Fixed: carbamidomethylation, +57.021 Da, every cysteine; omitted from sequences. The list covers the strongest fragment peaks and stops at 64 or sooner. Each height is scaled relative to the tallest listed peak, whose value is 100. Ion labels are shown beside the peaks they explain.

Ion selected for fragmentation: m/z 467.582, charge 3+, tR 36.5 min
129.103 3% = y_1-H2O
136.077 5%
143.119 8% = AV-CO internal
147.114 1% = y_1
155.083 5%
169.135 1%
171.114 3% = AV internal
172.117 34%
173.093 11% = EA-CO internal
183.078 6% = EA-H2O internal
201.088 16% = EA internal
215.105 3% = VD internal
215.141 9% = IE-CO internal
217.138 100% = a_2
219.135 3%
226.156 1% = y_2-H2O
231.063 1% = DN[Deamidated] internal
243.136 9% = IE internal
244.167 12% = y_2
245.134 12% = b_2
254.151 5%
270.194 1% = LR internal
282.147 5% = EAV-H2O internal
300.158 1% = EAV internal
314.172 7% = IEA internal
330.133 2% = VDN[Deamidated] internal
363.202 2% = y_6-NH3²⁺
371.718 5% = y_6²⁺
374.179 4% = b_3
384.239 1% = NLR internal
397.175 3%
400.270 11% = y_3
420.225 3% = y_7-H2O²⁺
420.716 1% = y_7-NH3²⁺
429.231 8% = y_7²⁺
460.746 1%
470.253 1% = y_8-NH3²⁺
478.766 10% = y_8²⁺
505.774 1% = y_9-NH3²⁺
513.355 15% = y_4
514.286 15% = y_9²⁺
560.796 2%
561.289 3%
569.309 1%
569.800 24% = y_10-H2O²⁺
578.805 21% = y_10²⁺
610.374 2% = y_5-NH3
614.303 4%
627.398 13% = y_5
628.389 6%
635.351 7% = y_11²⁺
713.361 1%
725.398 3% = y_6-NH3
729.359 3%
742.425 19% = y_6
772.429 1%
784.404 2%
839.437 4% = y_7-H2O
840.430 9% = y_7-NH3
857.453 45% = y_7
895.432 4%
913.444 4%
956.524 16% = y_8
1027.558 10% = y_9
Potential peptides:
* MIEAVDN[Deamidated]NLRPK: likely, 75%
* MIEAVDNN[Deamidated]LRPK: long shot, 25%
The doubt is over which residue is modified.
From protein: Anoctamin-6 (ANO6, Q4KMQ2)
Protein positions: 897-908
Neutral mass: 1399.724 Da

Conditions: Sample organism: Homo sapiens. Digestion of the proteins employed trypsin. Fragmentation = HCD.